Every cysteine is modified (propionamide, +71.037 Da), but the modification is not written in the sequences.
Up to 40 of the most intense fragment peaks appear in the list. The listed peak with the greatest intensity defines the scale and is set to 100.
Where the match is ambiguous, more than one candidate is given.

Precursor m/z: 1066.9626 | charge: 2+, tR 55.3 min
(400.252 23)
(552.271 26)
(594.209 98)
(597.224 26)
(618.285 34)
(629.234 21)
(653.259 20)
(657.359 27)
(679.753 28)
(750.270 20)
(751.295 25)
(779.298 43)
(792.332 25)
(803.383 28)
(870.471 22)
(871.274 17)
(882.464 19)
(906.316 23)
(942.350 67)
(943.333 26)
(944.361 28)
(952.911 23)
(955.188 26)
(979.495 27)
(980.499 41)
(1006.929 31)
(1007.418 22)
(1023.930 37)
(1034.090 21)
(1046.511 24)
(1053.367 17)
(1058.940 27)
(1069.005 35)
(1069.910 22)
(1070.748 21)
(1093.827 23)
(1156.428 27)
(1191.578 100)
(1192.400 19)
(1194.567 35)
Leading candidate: DFSEDQGYPDPPNPCPVGK
Probability: 90%
PTMs: only the fixed ones
Calculated mass: 2131.9157 Da
Mass error: -2.4 ppm
Share of listed intensity explained: 33%
Protein's organism: Homo sapiens
Residues whose order the peaks leave open: D1-D5, Q6-G7, P9-D10, P12-C15, P16-K19
Labelled peaks: y4 at 400.252; b5 at 594.209; a7 at 751.295; b7 at 779.298; y8 at 882.464; b8 at 942.350; y9 at 979.495; y11 at 1191.578

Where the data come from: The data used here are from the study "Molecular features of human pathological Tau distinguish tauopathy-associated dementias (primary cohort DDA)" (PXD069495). Species sampled: Homo sapiens. Proteins were digested with trypsin. Instrument used: timsTOF Pro.